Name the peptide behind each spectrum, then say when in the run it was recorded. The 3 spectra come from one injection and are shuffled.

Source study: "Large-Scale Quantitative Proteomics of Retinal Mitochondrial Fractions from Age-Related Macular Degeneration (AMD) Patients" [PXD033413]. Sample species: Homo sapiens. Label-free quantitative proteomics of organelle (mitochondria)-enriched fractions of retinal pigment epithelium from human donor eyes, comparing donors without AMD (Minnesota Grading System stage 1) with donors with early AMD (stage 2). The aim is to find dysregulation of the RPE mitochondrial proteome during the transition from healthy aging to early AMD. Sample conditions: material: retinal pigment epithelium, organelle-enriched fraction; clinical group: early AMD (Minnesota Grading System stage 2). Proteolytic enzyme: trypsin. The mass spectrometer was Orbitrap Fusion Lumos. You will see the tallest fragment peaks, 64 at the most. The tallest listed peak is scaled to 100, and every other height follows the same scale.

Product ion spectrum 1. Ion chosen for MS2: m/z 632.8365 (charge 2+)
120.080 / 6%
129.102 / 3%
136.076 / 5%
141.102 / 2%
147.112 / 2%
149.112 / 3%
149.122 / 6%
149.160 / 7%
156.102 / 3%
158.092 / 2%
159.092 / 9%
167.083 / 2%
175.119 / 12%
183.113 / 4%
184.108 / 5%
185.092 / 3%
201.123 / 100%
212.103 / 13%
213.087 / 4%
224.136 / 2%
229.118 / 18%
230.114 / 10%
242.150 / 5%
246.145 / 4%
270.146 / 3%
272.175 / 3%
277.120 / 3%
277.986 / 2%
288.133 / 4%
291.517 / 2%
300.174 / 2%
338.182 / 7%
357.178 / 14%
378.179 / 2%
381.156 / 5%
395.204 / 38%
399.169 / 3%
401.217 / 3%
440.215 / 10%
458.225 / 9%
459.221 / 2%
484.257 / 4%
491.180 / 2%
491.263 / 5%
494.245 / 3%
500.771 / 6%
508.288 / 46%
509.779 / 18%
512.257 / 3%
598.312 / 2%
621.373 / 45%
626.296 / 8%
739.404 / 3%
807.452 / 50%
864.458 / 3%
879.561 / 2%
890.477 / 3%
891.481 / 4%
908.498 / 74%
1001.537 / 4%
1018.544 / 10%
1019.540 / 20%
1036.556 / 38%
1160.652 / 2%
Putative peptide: DIQTWILGYR
Reliability: 0.99
Matched peaks: {"a(2)": 201.12, "y(7)": 908.50, "y(6)": 807.45, "y(4)": 508.29, "y(5)": 621.37, "y(8)": 1036.56, "y(3)": 395.20, "y(8)-NH3": 1019.54, "y(8)-H2O++": 509.78, "b(2)": 229.12, "b(3)": 357.18, "internal QT-H2O": 212.10, "y(1)": 175.12, "y(8)-H2O": 1018.54, "b(4)-H2O": 440.22, "internal QT": 230.11, "b(4)": 458.23, "immonium W": 159.09, "b(5)-H2O": 626.30, "y(2)": 338.18, "immonium Y": 136.08, "internal IQ": 242.15, "y(4)-NH3": 491.26, "internal TW": 288.13, "y(7)-NH3": 891.48, "internal TWI": 401.22, "y(3)-NH3": 378.18, "y(1)-NH3": 158.09}
RT (min): 121.6

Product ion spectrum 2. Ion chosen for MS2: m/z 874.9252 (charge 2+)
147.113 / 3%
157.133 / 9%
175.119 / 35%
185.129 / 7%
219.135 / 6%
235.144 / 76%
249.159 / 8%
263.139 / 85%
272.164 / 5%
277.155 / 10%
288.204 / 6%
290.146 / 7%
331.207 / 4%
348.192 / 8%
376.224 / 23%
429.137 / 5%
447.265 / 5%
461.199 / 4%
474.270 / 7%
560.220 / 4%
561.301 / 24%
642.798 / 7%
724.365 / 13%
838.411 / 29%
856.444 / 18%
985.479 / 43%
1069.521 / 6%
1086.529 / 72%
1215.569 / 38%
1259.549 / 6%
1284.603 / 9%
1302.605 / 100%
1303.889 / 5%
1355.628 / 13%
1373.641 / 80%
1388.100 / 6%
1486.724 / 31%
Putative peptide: VYLASETFNYSAIDR
Reliability: 0.99
Matched peaks: {"y(11)": 1302.61, "b(2)": 263.14, "y(12)": 1373.64, "a(2)": 235.14, "y(9)": 1086.53, "y(8)": 985.48, "y(10)": 1215.57, "y(1)": 175.12, "y(13)": 1486.72, "y(7)": 838.41, "y(5)": 561.30, "b(3)": 376.22, "y(6)": 724.37, "y(12)-H2O": 1355.63, "internal YL": 277.16, "y(11)-H2O": 1284.60, "internal LA-CO": 157.13, "internal YL-CO": 249.16, "internal YLA": 348.19, "y(2)": 290.15, "y(4)": 474.27, "y(11)-H2O++": 642.80, "internal LA": 185.13, "internal LAS": 272.16, "b(4)": 447.27}
RT (min): 87.8

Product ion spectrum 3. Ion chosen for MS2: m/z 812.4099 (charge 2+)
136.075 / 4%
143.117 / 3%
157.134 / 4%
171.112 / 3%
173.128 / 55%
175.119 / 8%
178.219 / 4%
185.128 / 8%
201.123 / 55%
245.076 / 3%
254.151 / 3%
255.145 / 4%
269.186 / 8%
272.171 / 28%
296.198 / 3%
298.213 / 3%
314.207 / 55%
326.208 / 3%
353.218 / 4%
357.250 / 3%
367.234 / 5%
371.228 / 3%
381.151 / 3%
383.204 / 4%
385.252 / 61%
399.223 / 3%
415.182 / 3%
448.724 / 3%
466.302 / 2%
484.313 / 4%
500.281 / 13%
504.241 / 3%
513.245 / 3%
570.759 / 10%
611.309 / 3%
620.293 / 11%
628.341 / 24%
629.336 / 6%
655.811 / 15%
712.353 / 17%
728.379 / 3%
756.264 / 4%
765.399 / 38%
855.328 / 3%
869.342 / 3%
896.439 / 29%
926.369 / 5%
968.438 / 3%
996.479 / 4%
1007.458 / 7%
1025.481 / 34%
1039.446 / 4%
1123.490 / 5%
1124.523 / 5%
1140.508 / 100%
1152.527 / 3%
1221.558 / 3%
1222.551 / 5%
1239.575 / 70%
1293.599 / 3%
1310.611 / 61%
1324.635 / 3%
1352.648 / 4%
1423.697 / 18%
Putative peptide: SLLAVDEMHQDLPR
Reliability: 0.99
Matched peaks: {"y(9)": 1140.51, "b(11)": 1239.58, "y(11)": 1310.61, "b(3)": 314.21, "b(2)": 201.12, "a(2)": 173.13, "y(6)": 765.40, "y(8)": 1025.48, "y(7)": 896.44, "y(2)": 272.17, "y(5)": 628.34, "y(12)": 1423.70, "y(12)++": 712.35, "y(11)++": 655.81, "y(4)": 500.28, "y(9)++": 570.76, "internal LA": 185.13, "y(1)": 175.12, "b(4)-H2O": 367.23, "y(9)-NH3": 1123.49, "internal LA-CO": 157.13, "b(12)": 1352.65, "b(5)": 484.31, "y(2)-NH3": 255.15, "b(9)": 996.48, "internal LAVD": 399.22, "b(7)": 728.38, "b(3)-H2O": 296.20, "internal AV-CO": 143.12, "y(5)-NH3": 611.31, "y(8)-H2O++": 504.24, "internal HQD": 381.15, "y(7)++": 448.72, "b(11)-H2O": 1221.56, "internal AVDE": 415.18, "y(8)++": 513.25, "internal DE": 245.08, "internal AV": 171.11, "internal LLA": 298.21, "b(5)-H2O": 466.30}
RT (min): 71.0